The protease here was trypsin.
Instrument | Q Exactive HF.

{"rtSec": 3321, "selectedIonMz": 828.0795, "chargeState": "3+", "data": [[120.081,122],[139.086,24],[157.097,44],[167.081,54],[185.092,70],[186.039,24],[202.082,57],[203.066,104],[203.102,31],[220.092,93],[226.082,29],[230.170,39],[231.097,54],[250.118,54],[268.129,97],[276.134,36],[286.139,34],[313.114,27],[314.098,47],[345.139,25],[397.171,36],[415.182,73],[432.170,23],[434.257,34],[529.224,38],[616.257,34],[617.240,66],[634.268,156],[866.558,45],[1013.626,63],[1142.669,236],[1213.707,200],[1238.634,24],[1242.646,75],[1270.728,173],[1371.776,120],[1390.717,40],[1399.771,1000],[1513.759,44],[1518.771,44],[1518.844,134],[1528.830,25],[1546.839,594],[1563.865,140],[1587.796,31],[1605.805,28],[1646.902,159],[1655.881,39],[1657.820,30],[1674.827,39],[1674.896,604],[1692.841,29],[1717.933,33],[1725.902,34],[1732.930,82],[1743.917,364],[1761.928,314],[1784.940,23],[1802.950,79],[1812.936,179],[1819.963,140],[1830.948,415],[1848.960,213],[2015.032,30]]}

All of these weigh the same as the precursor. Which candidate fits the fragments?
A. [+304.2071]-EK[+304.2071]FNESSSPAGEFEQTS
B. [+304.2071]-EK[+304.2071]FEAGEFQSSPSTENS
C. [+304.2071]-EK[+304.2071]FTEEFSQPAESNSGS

B, that is, [+304.2071]-EK[+304.2071]FEAGEFQSSPSTENS. Count the b and y ions that match: 3 for A, 13 for B and 3 for C.

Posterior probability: 0.99
Fragment matches: 220.092 (y(2)); 634.268 (y(6)); 434.257 (b(1)); 866.558 (b(2)); 1013.626 (b(3)); 1142.669 (b(4)); 1213.707 (b(5)); 1270.728 (b(6)); 1399.771 (b(7)); 1546.839 (b(8)); 1674.896 (b(9)); 1761.928 (b(10)); 1848.960 (b(11)); 202.082 (y(2)-H2O); 203.066 (y(2)-NH3); 432.170 (y(4)-H2O); 616.257 (y(6)-H2O); 617.240 (y(6)-NH3); 1528.830 (b(8)-H2O); 1743.917 (b(10)-H2O); 1830.948 (b(11)-H2O); 2015.032 (b(13)-H2O); 1371.776 (a(7)); 1518.844 (a(8)); 1646.902 (a(9)); 157.097 (int(SP-CO)); 167.081 (int(SP-H2O)); 185.092 (int(SP)); 203.102 (int(TE-CO)); 231.097 (int(TE)); 268.129 (int(PST-H2O)); 276.134 (int(FQ)); 286.139 (int(PST)); 345.139 (int(TEN)); 415.182 (int(PSTE)); 529.224 (int(PSTEN)); 120.081 (imm(F))